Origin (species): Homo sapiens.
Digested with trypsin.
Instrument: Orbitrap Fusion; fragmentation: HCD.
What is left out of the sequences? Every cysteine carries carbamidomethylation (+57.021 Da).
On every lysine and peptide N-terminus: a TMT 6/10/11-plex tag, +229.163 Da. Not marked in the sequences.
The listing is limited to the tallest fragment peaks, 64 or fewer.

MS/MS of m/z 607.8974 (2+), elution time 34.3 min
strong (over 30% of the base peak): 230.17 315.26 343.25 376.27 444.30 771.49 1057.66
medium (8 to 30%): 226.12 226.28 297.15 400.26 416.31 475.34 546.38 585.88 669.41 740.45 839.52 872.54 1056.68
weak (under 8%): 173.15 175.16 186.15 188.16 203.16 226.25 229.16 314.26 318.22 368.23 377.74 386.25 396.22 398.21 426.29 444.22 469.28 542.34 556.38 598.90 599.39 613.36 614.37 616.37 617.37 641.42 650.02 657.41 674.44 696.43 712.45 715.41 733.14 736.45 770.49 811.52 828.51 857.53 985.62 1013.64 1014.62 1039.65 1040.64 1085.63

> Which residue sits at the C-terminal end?
K = lysine.

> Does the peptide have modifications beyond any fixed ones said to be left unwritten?
The answer is no.

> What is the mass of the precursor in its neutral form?
Subtract 1.00728 from the m/z and multiply the result by 2: 1213.780 Da.

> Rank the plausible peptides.
1. LTPQAVK, probability 0.99

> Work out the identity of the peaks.
226.12,int. PQ
230.17,intact tag
297.15,int. PQA
315.26,a1
343.25,b1
376.27,y1
377.74,y5-17^2+
386.25,y5^2+
396.22,int. PQAV
398.21,int. TPQA
416.31,a2
426.29,b2-18
444.30,b2
475.34,y2
546.38,y3
598.90,prec-18^2+
599.39,prec-17^2+
641.42,a4
657.41,y4-17
669.41,b4
674.44,y4
712.45,a5
740.45,b5
771.49,y5
811.52,a6
839.52,b6
872.54,y6

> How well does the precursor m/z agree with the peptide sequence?
The expected m/z is 607.8973, making the error +0.2 ppm.

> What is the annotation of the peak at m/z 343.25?
Identity of m/z 343.25: b1 - the first residue (L), charge 1+.